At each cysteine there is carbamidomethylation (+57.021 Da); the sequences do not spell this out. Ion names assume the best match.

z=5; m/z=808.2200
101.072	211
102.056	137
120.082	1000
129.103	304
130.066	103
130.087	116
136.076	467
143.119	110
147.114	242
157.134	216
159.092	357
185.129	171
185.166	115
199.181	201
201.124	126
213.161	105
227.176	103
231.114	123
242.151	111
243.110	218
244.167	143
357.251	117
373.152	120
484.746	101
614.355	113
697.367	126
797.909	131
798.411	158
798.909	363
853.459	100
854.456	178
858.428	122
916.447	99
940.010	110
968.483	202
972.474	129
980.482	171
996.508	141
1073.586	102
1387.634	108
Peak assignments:
y1	147.114
y3	357.251
y6	614.355
y8	858.428
y20^2+	1073.586
y1-H2O	129.103
y1-NH3	130.087
y9-H2O	968.483
y9-H2O^2+	484.746
int GLA	242.151
int QGG	243.110
immonium Q	101.072
immonium E	102.056
immonium F	120.082
Possible sequences:
1. SMQGGLVGNDETVALTAFVTIALHHGLAVFQDEGAEPLK at M+1 (prob. 50%)

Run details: The material is from Homo sapiens. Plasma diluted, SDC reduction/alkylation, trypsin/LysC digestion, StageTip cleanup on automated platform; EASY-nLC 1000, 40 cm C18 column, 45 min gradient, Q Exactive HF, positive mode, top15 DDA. Experimental condition: material: blood plasma; clinical group: obesity; extract: undepleted plasma digest. Proteins were cut into peptides with trypsin. Precursors were fragmented using HCD.